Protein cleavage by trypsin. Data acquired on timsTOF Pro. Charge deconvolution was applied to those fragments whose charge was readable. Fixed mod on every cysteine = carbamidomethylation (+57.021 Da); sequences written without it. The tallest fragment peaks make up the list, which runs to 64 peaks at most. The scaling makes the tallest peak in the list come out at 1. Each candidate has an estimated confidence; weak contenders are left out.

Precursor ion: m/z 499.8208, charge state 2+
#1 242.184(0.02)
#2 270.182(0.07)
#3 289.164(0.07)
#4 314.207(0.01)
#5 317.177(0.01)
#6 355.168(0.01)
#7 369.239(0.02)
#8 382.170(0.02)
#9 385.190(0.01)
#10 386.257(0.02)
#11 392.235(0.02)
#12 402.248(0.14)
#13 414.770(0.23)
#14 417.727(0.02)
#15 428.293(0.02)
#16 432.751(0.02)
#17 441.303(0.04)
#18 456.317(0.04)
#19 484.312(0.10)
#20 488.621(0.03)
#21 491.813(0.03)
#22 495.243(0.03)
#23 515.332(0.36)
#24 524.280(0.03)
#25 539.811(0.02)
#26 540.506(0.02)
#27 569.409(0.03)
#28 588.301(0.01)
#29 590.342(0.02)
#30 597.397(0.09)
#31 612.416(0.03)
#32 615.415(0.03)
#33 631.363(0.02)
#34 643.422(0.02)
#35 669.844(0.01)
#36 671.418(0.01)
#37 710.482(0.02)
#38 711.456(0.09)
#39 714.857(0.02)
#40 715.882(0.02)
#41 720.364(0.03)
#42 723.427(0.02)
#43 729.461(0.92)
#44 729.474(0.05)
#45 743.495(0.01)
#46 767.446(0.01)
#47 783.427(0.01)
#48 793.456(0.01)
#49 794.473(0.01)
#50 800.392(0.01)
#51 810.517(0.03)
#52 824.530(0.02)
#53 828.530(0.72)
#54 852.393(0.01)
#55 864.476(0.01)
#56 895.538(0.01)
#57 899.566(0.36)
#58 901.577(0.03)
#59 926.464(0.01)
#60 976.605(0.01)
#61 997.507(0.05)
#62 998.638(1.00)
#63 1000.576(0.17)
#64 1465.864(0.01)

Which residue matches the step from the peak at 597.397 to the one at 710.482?
Observed 113.085, residue mass 113.084, matched to leucine or isoleucine (L/I).

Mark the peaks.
{"289.164": "y2 +NR", "402.248": "y3 +L", "515.332": "y4 +I", "729.461": "y5 +K[hydroxyisobutyryl]", "828.530": "y6 +V", "414.770": "y6++", "899.566": "y7 +A", "270.182": "b3 +VAV", "484.312": "b4 +K[hydroxyisobutyryl]", "597.397": "b5 +I", "710.482": "b6 +L", "824.530": "b7 +N", "242.184": "a3", "456.317": "a4", "998.638": "precursor", "314.207": "int VK[hydroxyisobutyryl]"}

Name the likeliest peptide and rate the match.
VAVK[hydroxyisobutyryl]ILNR
Certainty: 0.90
Close rivals: none close

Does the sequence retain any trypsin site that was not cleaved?
No missed sites.

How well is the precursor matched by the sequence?
Theory gives m/z 499.8215; the error is then -1.4 ppm.